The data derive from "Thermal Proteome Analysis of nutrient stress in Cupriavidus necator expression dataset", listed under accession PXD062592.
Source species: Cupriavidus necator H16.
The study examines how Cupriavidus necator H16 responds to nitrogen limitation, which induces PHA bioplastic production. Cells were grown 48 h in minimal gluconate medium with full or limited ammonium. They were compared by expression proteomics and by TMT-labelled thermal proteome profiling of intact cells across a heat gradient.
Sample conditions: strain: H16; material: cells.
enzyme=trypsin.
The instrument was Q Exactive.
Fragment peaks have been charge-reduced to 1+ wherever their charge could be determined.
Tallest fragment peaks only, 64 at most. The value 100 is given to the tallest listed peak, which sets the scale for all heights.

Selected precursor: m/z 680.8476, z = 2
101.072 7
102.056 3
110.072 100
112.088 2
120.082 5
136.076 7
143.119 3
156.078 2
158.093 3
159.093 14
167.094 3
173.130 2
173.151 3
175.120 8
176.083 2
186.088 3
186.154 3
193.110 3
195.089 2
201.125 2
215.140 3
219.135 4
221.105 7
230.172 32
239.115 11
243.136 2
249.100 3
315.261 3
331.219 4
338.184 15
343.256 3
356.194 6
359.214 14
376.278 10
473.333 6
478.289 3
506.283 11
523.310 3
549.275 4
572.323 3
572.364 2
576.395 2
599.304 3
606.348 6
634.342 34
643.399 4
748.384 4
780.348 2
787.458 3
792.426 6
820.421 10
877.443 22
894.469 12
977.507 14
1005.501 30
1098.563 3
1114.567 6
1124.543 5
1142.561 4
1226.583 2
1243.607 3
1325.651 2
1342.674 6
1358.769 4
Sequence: [TMT6plex]-EFQWGQHTV - very strong
Chemical formula: C60[13C]4H90N15[15N]O17
Precursor error: +2.4 ppm
Intensity explained: 75%
Cleavages seen: 8 of 8
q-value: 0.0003
Species: Cupriavidus necator
Specificity: one end was not made by the enzyme
Order taken from the database: none
Peaks accounted for: 219.135 y2 +TV, 356.194 y3 +H, 359.214 b1 +[TMT6plex]-E, 506.283 b2 +F, 634.342 b3 +Q, 820.421 b4 +W, 877.443 b5 +G, 1005.501 b6 +Q, 1142.561 b7 +H, 1243.607 b8 +T, 201.125 y2-H2O, 338.184 y3-H2O, 1124.543 b7-H2O, 1226.583 b8-NH3, 331.219 a1, 478.289 a2, 606.348 a3, 792.426 a4, 977.507 a6, 1114.567 a7, 158.093 GQ-CO internal, 186.088 GQ internal, 221.105 HT-H2O internal, 239.115 HT internal, 101.072 imm. Q, 102.056 imm. E, 110.072 imm. H, 120.082 imm. F, 159.093 imm. W, 230.172 tag ion